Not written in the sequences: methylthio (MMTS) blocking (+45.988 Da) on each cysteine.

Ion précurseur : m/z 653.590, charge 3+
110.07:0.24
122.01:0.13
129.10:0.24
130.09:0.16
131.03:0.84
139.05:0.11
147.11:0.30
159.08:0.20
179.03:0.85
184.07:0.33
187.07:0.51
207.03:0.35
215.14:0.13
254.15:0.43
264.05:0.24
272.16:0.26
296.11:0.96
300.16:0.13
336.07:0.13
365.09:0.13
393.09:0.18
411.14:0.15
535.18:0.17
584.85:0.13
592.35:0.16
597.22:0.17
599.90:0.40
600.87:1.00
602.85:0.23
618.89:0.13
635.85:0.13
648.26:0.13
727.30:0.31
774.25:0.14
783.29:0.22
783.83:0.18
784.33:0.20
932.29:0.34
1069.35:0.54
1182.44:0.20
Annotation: nothing assigned
Shortlist: unknown
Observed mass: 1957.748 Da

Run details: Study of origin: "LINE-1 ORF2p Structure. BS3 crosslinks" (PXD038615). Material from Homo sapiens was analysed. Recorded for this sample: material: purified full-length ORF2p protein; treatment: BS3 cross-linker. The digest was prepared with trypsin. Fragment spectra were generated by HCD and measured on Orbitrap Exploris 480.